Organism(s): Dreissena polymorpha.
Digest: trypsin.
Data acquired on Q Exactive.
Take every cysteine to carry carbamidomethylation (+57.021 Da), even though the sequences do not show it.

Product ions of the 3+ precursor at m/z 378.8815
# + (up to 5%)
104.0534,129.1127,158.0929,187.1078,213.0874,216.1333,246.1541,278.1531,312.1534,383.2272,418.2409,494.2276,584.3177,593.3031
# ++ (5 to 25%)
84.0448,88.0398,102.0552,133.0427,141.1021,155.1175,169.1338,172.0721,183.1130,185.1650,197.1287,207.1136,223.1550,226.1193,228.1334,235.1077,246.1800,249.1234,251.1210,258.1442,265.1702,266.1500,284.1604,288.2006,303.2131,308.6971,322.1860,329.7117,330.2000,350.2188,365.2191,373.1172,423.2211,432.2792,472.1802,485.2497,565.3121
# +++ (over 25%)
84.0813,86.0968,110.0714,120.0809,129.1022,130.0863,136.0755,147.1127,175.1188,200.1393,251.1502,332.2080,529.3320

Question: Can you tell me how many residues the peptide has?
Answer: Length: 9 residues.

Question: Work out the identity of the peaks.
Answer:
147.1127,y1
423.2211,y3
251.1502,b2
350.2188,b3
584.3177,b5
129.1022,y1-18
130.0863,y1-17
258.1442,y2-18
332.2080,b3-18
223.1550,a2
84.0448,imm. E-18
84.0813,imm. K-17
86.0968,imm. L/I
102.0552,imm. E
110.0714,imm. H
120.0809,imm. F

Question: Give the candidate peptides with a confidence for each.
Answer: HLVFSKFEK
ID confidence: 0.99
Next best: none